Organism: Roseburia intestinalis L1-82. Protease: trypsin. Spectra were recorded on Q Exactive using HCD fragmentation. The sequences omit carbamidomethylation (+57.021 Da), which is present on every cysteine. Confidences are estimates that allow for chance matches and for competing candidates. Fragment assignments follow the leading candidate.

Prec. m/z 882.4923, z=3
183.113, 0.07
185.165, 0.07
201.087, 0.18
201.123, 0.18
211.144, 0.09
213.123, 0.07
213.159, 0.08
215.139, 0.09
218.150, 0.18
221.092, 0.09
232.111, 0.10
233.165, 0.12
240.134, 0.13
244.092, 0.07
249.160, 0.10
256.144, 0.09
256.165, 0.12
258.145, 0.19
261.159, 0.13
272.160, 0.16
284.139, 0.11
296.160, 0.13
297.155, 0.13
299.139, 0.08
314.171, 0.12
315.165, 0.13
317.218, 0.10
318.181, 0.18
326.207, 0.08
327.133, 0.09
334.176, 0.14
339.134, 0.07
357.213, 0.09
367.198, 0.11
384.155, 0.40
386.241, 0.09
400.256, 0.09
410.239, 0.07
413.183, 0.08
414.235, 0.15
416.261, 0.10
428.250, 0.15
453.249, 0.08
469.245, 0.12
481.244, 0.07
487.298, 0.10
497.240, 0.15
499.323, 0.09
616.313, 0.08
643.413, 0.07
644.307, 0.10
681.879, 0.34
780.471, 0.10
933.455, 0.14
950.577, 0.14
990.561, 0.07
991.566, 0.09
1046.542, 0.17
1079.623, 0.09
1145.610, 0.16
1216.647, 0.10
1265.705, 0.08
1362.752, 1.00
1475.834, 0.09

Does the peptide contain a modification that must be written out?
None to report.

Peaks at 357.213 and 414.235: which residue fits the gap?
The observed gap, 57.022, agrees with the residue mass of glycine (G), 57.021.

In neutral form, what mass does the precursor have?
2644.455 Da = 3 × (m/z − 1.00728).

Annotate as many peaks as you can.
218.150 -> y2 +AK; 317.218 -> y3 +V; 643.413 -> y6 +NVL; 780.471 -> y7 +H; 950.577 -> y9 +GL; 1079.623 -> y10 +E; 1265.705 -> y11 +W; 1362.752 -> y12 +P; 681.879 -> y12^2; 1475.834 -> y13 +I; 256.165 -> b3 +VGV; 357.213 -> b4 +T; 414.235 -> b5 +G; 201.123 -> y2-NH3; 386.241 -> a5; 240.134 -> int(GVT-H2O); 258.145 -> int(GVT); 272.160 -> int(TGI); 315.165 -> int(GVTG); 318.181 -> int(GIF); 334.176 -> int(LGY); 384.155 -> int(GYY); 413.183 -> int(PWE); 481.244 -> int(FLGY); 497.240 -> int(LGYY)

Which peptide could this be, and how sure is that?
VGVTGIFLGYYIPWEGLHNVLVAK (0.99)

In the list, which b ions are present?
b3, b4 and b5.